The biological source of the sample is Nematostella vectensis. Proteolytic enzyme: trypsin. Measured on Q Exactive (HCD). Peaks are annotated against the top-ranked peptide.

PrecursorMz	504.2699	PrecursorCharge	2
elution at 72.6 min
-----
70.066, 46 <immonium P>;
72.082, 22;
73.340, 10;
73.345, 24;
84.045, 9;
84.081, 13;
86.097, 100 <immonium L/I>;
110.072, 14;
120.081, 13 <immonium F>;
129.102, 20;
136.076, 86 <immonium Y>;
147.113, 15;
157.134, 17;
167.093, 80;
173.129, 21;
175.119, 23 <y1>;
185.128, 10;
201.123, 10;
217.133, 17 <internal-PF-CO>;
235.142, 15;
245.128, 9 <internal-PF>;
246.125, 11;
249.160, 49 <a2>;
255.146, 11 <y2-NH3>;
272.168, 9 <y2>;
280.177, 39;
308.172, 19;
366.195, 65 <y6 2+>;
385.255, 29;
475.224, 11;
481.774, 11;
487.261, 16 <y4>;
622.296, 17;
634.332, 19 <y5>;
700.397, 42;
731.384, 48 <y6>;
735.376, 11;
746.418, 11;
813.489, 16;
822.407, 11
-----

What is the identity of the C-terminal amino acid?
Arginine, R.

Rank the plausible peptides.
LYPFNTPR
Conf.: confident

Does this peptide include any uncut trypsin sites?
No missed sites.

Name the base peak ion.
Peak m/z 86.097 -> immonium L/I: the immonium ion of leucine or isoleucine.

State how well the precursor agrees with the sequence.
Against the calculated m/z of 504.2691, the error is +1.6 ppm.